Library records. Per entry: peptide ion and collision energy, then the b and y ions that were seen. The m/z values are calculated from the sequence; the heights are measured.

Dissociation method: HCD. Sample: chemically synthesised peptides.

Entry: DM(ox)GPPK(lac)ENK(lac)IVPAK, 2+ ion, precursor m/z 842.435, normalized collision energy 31
{147.113, 27} "y1",
{218.150, 13} "y2",
{263.070, 5} "b2",
{315.203, 100} "y3",
{320.091, 8} "b3",
{414.271, 16} "y4",
{514.197, 1} "b5",
{527.355, 2} "y5",
{579.261, 7} "b9²⁺",
{634.366, 3} "y10²⁺",
{682.893, 29} "y11²⁺",
{711.404, 9} "y12²⁺",
{714.313, 4} "b6",
{727.471, 3} "y6",
{769.382, 1} "b13²⁺",
{970.557, 6} "y8",
{1157.514, 3} "b9",
{1170.673, 5} "y9",
{1267.726, 16} "y10",
{1270.598, 2} "b10",
{1364.778, 3} "y11",
{1369.667, 1} "b11",
{1421.800, 7} "y12"

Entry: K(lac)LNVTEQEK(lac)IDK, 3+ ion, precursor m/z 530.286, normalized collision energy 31
{147.113, 89} "y1",
{262.140, 66} "y2",
{288.174, 3} "y4²⁺",
{314.207, 48} "b2",
{314.687, 16} "b5²⁺",
{352.695, 4} "y5²⁺",
{375.224, 40} "y3",
{379.208, 4} "b6²⁺",
{416.724, 4} "y6²⁺",
{428.250, 100} "b3",
{481.245, 2} "y7²⁺",
{527.319, 82} "b4",
{575.340, 50} "y4",
{704.383, 66} "y5",
{757.409, 9} "b6",
{832.441, 52} "y6",
{885.468, 1} "b7",
{961.484, 15} "y7",
{1014.510, 3} "b8",
{1062.531, 1} "y8"

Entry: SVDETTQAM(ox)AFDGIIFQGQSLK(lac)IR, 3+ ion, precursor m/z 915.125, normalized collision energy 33
{175.119, 100} "y1",
{187.108, 9} "b2",
{288.203, 18} "y2",
{302.135, 7} "b3",
{488.319, 23} "y3",
{532.225, 4} "b5",
{601.403, 14} "y4",
{633.273, 5} "b6",
{688.435, 31} "y5",
{816.494, 11} "y6",
{832.368, 10} "b8",
{873.515, 81} "y7",
{1001.574, 35} "y8",
{1148.642, 55} "y9",
{1261.726, 21} "y10"

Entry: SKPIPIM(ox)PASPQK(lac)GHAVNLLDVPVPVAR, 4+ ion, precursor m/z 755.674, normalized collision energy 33
{157.097, 2} "b3²⁺",
{175.119, 10} "y1",
{216.134, 4} "b2",
{221.642, 6} "y4²⁺",
{246.156, 4} "y2",
{319.703, 9} "y6²⁺",
{345.224, 1} "y3",
{369.237, 1} "y7²⁺",
{392.225, 2} "b7²⁺",
{426.271, 6} "b4",
{442.277, 46} "y4",
{541.346, 5} "y5",
{568.313, 2} "b11²⁺",
{636.408, 3} "b6",
{638.398, 100} "y6",
{648.012, 1} "b18³⁺",
{690.388, 1} "y19³⁺",
{737.467, 8} "y7",
{746.418, 1} "y21³⁺",
{783.443, 5} "b7",
{829.440, 2} "b15²⁺",
{852.494, 20} "y8",
{864.959, 5} "b16²⁺",
{865.476, 4} "y24³⁺",
{914.493, 7} "b17²⁺",
{965.578, 1} "y9",
{971.514, 20} "b18²⁺",
{1028.056, 16} "b19²⁺",
{1038.565, 5} "b10",
{1084.598, 3} "b20²⁺",
{1142.112, 20} "b21²⁺",
{1191.646, 2} "b22²⁺",
{1192.641, 2} "y22²⁺"

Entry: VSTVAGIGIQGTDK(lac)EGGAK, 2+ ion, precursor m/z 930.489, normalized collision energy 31
{147.113, 19} "y1",
{187.108, 5} "b2",
{218.150, 13} "y2",
{275.171, 16} "y3",
{288.155, 33} "b3",
{332.193, 16} "y4",
{387.224, 9} "b4",
{461.235, 22} "y5",
{531.757, 12} "y10²⁺",
{628.366, 3} "b7",
{661.352, 35} "y6",
{673.352, 12} "y13²⁺",
{776.378, 7} "y7",
{786.915, 5} "y16²⁺",
{798.472, 1} "b9",
{877.426, 19} "y8",
{926.531, 1} "b10",
{934.448, 48} "y9",
{1062.506, 25} "y10",
{1175.590, 17} "y11",
{1232.612, 100} "y12",
{1345.696, 14} "y13",
{1402.717, 42} "y14",
{1473.754, 24} "y15",
{1572.823, 4} "y16"

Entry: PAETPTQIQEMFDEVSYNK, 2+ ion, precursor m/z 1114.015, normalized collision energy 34
{147.113, 22} "y1",
{169.097, 83} "b2",
{261.156, 50} "y2",
{298.140, 100} "b3",
{399.187, 82} "b4",
{424.219, 37} "y3",
{496.240, 8} "b5",
{511.251, 82} "y4",
{597.288, 9} "b6",
{610.320, 17} "y5",
{725.346, 28} "b7",
{739.362, 27} "y6",
{838.430, 20} "b8",
{854.389, 29} "y7",
{914.925, 12} "y15²⁺",
{1001.457, 38} "y8",
{1095.532, 8} "b10",
{1132.498, 45} "y9",
{1261.541, 30} "y10",
{1389.599, 38} "y11",
{1488.667, 9} "b13",
{1502.683, 27} "y12",
{1630.742, 7} "y13",
{1828.842, 46} "y15"

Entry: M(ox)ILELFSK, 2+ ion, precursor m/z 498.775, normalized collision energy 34
{147.113, 92} "y1",
{234.145, 66} "y2",
{261.127, 36} "b2",
{374.211, 25} "b3",
{381.213, 82} "y3",
{494.297, 65} "y4",
{623.340, 51} "y5",
{736.424, 100} "y6",
{849.508, 18} "y7"

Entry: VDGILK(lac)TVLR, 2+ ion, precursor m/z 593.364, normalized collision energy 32
{175.119, 100} "y1",
{215.103, 36} "b2",
{272.124, 67} "b3",
{288.203, 18} "y2",
{385.208, 18} "b4",
{387.271, 6} "y3",
{400.232, 1} "b7²⁺",
{401.263, 21} "y6²⁺",
{457.805, 4} "y7²⁺",
{486.316, 1} "y8²⁺",
{488.319, 39} "y4",
{498.292, 11} "b5",
{506.308, 1} "b9²⁺",
{688.435, 47} "y5",
{698.408, 2} "b6",
{801.519, 92} "y6",
{971.625, 33} "y8",
{1011.608, 1} "b9",
{1086.652, 16} "y9"

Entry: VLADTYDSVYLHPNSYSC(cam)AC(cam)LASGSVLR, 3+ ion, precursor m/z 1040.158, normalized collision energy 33
{175.119, 27} "y1",
{213.160, 83} "b2",
{284.197, 12} "b3",
{288.203, 4} "y2",
{399.224, 5} "b4",
{500.271, 4} "b5",
{531.325, 8} "y5",
{618.357, 25} "y6",
{689.394, 37} "y7",
{722.340, 6} "y13²⁺",
{802.478, 15} "y8",
{865.394, 4} "b8",
{871.403, 15} "y16²⁺",
{939.933, 19} "y17²⁺",
{962.509, 22} "y9",
{996.475, 5} "y18²⁺",
{1033.546, 16} "y10",
{1078.007, 17} "y19²⁺",
{1127.526, 7} "b10",
{1127.541, 7} "y20²⁺",
{1171.057, 19} "y21²⁺",
{1193.577, 13} "y11",
{1228.570, 23} "y22²⁺",
{1280.609, 21} "y12",
{1310.102, 12} "y23²⁺",
{1360.626, 15} "y24²⁺",
{1377.668, 4} "b12",
{1418.139, 8} "y25²⁺",
{1443.672, 10} "y13",
{1453.658, 33} "y26²⁺",
{1530.704, 7} "y14",
{1644.747, 7} "y15",
{1741.800, 100} "y16",
{1878.859, 16} "y17",
{1991.943, 4} "y18"

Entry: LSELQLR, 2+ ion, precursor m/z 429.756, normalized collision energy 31
{175.119, 16} "y1",
{201.123, 18} "b2",
{265.176, 1} "y4²⁺",
{288.203, 11} "y2",
{329.698, 1} "y5²⁺",
{330.166, 5} "b3",
{373.214, 2} "y6²⁺",
{416.262, 16} "y3",
{443.250, 1} "b4",
{529.346, 34} "y4",
{571.309, 1} "b5",
{658.388, 54} "y5",
{684.393, 1} "b6",
{745.420, 100} "y6"

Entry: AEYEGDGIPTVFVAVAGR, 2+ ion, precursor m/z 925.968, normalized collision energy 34
{175.119, 3} "y1",
{201.087, 8} "b2",
{232.140, 2} "y2",
{303.178, 4} "y3",
{364.150, 4} "b3",
{402.246, 2} "y4",
{473.283, 5} "y5",
{493.193, 1} "b4",
{508.798, 1} "y10²⁺",
{550.214, 1} "b5",
{572.352, 2} "y6",
{665.241, 1} "b6",
{719.420, 7} "y7",
{722.263, 2} "b7",
{818.488, 2} "y8",
{835.347, 1} "b8",
{919.536, 2} "y9",
{1016.589, 100} "y10",
{1129.673, 3} "y11",
{1186.694, 10} "y12",
{1301.721, 3} "y13",
{1358.743, 9} "y14",
{1487.785, 2} "y15",
{1650.849, 1} "y16"

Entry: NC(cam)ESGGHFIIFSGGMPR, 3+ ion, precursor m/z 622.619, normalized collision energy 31
{175.119, 44} "y1",
{259.131, 1} "y5²⁺",
{272.172, 7} "y2",
{275.081, 21} "b2",
{371.632, 3} "b7²⁺",
{404.123, 1} "b3",
{445.167, 12} "b8²⁺",
{501.709, 3} "b9²⁺",
{517.255, 38} "y5",
{604.287, 100} "y6",
{631.329, 3} "y11²⁺",
{731.867, 16} "y14²⁺",
{751.356, 37} "y7",
{796.388, 26} "y15²⁺",
{864.440, 24} "y8",
{889.326, 4} "b8",
{977.524, 19} "y9",
{1002.410, 1} "b9",
{1124.592, 3} "y10"

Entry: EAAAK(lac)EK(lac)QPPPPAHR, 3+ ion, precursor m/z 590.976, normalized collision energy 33
{175.119, 11} "y1",
{201.087, 8} "b2",
{240.638, 2} "y4²⁺",
{272.124, 4} "b3",
{289.164, 15} "y5²⁺",
{312.178, 2} "y2",
{337.690, 24} "y6²⁺",
{343.161, 2} "b4",
{383.215, 1} "y3",
{386.217, 38} "y7²⁺",
{436.722, 1} "b7²⁺",
{480.268, 16} "y4",
{543.277, 8} "b5",
{577.320, 41} "y5",
{597.804, 1} "b10²⁺",
{614.825, 1} "y10²⁺",
{672.320, 4} "b6",
{674.373, 42} "y6",
{714.883, 1} "y11²⁺",
{750.402, 1} "y12²⁺",
{771.426, 100} "y7",
{785.920, 1} "y13²⁺",
{872.436, 4} "b7",
{899.485, 6} "y8",
{1000.495, 3} "b8",
{1099.601, 2} "y9"